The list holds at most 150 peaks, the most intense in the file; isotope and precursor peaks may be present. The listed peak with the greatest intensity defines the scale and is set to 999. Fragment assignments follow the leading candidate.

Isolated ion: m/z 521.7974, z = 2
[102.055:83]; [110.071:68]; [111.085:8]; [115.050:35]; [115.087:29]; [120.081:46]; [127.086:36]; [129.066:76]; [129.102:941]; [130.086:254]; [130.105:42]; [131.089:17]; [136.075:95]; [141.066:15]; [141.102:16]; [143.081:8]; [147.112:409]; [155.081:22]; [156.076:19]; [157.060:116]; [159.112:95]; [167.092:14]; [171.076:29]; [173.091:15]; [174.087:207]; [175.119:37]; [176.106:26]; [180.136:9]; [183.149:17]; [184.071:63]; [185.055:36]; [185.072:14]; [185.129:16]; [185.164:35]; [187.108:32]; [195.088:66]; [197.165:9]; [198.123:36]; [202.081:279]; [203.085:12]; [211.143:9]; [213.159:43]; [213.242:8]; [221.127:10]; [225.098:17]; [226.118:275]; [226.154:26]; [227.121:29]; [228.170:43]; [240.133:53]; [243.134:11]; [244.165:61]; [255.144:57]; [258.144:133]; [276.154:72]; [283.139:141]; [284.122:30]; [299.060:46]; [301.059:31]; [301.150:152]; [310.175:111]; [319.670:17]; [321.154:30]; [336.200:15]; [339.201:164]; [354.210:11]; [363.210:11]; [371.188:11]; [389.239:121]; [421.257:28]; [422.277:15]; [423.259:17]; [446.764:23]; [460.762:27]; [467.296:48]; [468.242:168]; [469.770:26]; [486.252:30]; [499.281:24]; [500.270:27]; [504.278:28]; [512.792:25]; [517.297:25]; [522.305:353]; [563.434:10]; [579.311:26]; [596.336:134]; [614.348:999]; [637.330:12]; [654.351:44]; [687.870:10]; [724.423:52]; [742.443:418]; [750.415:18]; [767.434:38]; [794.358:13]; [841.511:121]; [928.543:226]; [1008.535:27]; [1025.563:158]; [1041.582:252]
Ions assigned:
y1	147.112
y2	276.154
y3	389.239
y4	517.297
y5	614.348
y6	742.443
y7	841.511
y7(2+)	421.257
y8	928.543
b2	202.081
b3	301.150
b6	654.351
b7	767.434
y1-18	129.102
y1-17	130.086
y2-18	258.144
y4-18	499.281
y4-17	500.270
y5-18	596.336
y6-17(2+)	363.210
b2-18	184.071
b2-17	185.055
b3-18	283.139
b3-17	284.122
b6-17	637.330
b7-17	750.415
a2	174.087
p-18(2+)	512.792
int(SV-28)	159.112
int(SV)	187.108
int(PQ-28)	198.123
int(PQ)	226.118
int(KP)	226.154
int(VK)	228.170
int(LE)	243.134
int(PQL)	339.201
int(KPQ)	354.210
int(KPQL)	467.296
int(PQLE)	468.242
imm(E)	102.055
y1-18+i	130.105
y1-17+i	131.089
b2-18+i	185.072
b2+i	203.085
int(PQ)+i	227.121
ID: NSVKPQLEK, 99%
Mods: none | Elemental formula: C45H79N13O15 | Theoretical neutral mass: 1041.5819 Da | Precursor error: -1.5 ppm | Cleavages seen: 8 of 8 | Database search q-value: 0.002 | Measured neutral mass: 1041.580 Da | Order not shown by the fragments: none

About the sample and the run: Protease: trypsin. Spectra from Q Exactive. Peaks come from MaxQuant's processed lists, in which most multiply charged fragments are given as 1+.